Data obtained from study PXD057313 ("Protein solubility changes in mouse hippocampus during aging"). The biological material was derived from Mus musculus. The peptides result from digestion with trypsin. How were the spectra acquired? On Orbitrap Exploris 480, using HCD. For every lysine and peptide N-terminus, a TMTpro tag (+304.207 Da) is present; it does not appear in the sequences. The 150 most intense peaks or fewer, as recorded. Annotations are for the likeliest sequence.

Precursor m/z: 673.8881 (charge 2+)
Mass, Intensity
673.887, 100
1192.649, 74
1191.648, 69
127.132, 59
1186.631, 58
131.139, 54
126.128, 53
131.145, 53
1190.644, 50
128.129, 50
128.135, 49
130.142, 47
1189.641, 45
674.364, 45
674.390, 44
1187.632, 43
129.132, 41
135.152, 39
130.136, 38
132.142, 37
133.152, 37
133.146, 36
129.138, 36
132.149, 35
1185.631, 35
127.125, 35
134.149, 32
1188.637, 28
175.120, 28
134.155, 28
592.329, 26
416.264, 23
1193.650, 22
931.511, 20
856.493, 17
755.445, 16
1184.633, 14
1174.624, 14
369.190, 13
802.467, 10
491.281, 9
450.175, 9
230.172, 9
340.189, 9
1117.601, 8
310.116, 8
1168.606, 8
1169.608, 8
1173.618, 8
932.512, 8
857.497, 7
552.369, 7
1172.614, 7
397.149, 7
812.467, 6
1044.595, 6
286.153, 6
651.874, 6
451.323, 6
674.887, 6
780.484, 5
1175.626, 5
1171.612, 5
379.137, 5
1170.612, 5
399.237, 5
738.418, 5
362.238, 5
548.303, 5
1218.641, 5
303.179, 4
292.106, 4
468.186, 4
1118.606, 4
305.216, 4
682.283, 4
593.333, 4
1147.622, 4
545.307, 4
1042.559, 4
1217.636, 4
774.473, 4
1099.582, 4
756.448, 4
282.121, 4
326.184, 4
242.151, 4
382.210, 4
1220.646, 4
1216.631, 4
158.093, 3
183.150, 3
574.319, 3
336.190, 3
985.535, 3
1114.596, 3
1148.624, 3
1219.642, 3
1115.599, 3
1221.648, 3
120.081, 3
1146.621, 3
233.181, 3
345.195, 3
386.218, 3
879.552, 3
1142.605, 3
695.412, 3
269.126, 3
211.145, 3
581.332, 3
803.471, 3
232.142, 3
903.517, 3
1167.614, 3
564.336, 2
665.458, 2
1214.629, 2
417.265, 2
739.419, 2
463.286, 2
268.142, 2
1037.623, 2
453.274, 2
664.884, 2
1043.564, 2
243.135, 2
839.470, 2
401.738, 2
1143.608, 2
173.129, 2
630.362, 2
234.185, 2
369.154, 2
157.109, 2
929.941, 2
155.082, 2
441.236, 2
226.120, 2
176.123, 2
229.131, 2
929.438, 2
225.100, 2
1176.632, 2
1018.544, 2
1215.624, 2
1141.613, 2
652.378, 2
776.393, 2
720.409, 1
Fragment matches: 673.887 is p++, 127.132 is reporter, 131.139 is reporter, 126.128 is reporter, 131.145 is reporter, 128.129 is reporter, 128.135 is reporter, 130.142 is reporter, 674.390 is p++ isotope, 129.132 is reporter, 135.152 is reporter, 130.136 is reporter, 132.142 is reporter, 133.152 is reporter, 133.146 is reporter, 129.138 is reporter, 132.149 is reporter, 127.125 is reporter, 134.149 is reporter, 175.120 is y1, 134.155 is reporter, 592.329 is b3, 416.264 is y3, 931.511 is b6, 856.493 is y7, 755.445 is y6, 802.467 is b5, 491.281 is b2, 340.189 is PLE internal, 932.512 is b6 isotope, 857.497 is y7 isotope, 1044.595 is b7, 286.153 is y2-NH3, 674.887 is p++ 2nd isotope, 399.237 is y3-NH3, 738.418 is y6-NH3, 362.238 is b1, 303.179 is y2, 305.216 is intact tag, 593.333 is b3 isotope, 545.307 is y4, 774.473 is a5, 756.448 is y6 isotope, 158.093 is y1-NH3, 574.319 is b3-H2O, 985.535 is y8, 581.332 is PLELQ internal, 803.471 is b5 isotope, 903.517 is a6, 564.336 is a3, 417.265 is y3 isotope, 739.419 is y6-NH3 isotope, 463.286 is a2, 453.274 is PLEL internal, 664.884 is p-H2O++, 839.470 is y7-NH3, 157.109 is y1-H2O, 441.236 is ETPL internal, 176.123 is y1 isotope
Call: GETPLELQR
Match confidence: very strong, 99%
Competing matches: -
Formula: C52[13C]7H100N14[15N]2O19; Calculated mass: 1345.7526 Da; Precursor mass error: +6.7 ppm; Share of listed intensity explained: 59%; From protein: UBX domain-containing protein 2B (Ubxn2b, Q0KL01); Protein's organism: Mus musculus; Measured neutral mass: 1345.762 Da